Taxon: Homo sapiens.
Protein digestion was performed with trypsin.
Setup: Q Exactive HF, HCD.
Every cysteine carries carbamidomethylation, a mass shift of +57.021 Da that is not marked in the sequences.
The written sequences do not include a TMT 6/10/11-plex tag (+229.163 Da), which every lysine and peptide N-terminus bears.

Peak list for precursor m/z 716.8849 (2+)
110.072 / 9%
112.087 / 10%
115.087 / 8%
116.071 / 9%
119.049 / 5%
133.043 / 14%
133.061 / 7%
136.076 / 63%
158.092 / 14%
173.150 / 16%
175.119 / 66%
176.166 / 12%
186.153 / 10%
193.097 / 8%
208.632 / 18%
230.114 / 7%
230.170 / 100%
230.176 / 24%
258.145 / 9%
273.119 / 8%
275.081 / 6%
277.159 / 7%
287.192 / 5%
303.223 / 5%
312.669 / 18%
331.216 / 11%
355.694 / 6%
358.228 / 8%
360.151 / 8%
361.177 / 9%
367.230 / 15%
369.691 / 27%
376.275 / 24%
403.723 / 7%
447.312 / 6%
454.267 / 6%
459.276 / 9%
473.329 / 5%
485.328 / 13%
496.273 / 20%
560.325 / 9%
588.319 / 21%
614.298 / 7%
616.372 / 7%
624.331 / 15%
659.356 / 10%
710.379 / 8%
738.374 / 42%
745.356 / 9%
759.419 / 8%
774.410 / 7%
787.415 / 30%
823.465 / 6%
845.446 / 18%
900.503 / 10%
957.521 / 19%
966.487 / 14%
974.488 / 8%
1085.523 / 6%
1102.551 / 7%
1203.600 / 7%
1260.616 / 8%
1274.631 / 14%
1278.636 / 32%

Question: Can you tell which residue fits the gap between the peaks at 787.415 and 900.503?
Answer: The residue mass of leucine or isoleucine (L/I) is 113.084, which matches the gap of 113.088.

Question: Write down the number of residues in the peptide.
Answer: The peptide is 12 residues long.

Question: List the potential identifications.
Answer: TQEAGALGVSDR, very strong, 99%

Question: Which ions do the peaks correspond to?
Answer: intact tag = 230.170 | y1 = 175.119 | b6 = 787.415 | b3 = 588.319 | b8 = 957.521 | y9 = 845.446 | y1-NH3 = 158.092 | b1 = 331.216 | b4 = 659.356 | Imm-R-NH3 = 112.087 | b7 = 900.503 | b2 = 459.276 | a3 = 560.325 | y3-NH3 = 360.151 | y2-NH3 = 273.119 | a6 = 759.419 | y10 = 974.488 | y8 = 774.410 | y11 = 1102.551 | y11-NH3 = 1085.523 | a1 = 303.223

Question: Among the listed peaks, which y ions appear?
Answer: y1, y8, y9, y10 and y11.

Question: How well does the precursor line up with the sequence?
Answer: Calculated m/z 716.8833 implies an error of +2.2 ppm.

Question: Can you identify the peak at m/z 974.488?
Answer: m/z 974.488 = y10; the last 10 residues (EAGALGVSDR), charge 1+.

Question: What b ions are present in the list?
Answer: b1, b2, b3, b4, b6, b7 and b8.